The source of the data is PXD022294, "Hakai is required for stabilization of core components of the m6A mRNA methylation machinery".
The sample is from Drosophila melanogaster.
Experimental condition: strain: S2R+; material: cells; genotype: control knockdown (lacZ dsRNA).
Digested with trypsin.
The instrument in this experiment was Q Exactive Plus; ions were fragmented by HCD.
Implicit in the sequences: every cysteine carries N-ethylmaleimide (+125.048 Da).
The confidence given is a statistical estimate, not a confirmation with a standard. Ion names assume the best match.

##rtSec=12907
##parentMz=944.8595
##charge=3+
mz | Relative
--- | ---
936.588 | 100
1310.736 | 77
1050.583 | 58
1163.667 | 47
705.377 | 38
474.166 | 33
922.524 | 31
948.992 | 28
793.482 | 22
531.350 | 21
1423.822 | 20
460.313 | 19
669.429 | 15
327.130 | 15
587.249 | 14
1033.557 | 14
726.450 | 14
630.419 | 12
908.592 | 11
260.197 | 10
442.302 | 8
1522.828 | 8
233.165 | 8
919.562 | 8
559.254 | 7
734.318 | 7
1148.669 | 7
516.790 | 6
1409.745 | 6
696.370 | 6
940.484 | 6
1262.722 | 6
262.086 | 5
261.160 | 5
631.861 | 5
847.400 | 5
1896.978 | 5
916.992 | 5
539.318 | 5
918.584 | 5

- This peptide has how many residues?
  25 residues.

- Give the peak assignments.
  [(233.165, "int. IF-28"), (260.197, "y2"), (261.160, "int. IF"), (262.086, "int. NM(+15.99)"), (327.130, "int. PDN"), (442.302, "b4"), (460.313, "y4"), (474.166, "int. PDNM(+15.99)"), (516.790, "y9-18(2+)"), (531.350, "y5"), (539.318, "b5-17"), (587.249, "int. PDNM(+15.99)I"), (630.419, "y6"), (631.861, "b12(2+)"), (669.429, "b6"), (696.370, "b13-18(2+)"), (705.377, "b13(2+)"), (726.450, "b7"), (734.318, "int. PDNM(+15.99)IF"), (793.482, "y7"), (908.592, "a9"), (916.992, "y16-64(2+)"), (918.584, "b9-18"), (919.562, "b9-17"), (922.524, "y8"), (936.588, "b9"), (940.484, "y16-17(2+)"), (948.992, "y16(2+)"), (1033.557, "y9-17"), (1050.583, "y9"), (1148.669, "b11"), (1163.667, "y10"), (1262.722, "b12"), (1310.736, "y11"), (1409.745, "b13"), (1423.822, "y12"), (1522.828, "b14"), (1896.978, "y16")]

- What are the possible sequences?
  KITVNLGPIPDNM(+15.99)IFIQEYVASLLK
Reliability: 0.99

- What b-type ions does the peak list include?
  b4, b6, b7, b9, b11, b12, b13 and b14.

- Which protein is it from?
  Exportin-1 (emb, Q9TVM2), residues 950 to 974.

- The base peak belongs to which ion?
  Assignment for m/z 936.588: b9, i.e. the first 9 residues (KITVNLGPI), charge 1+.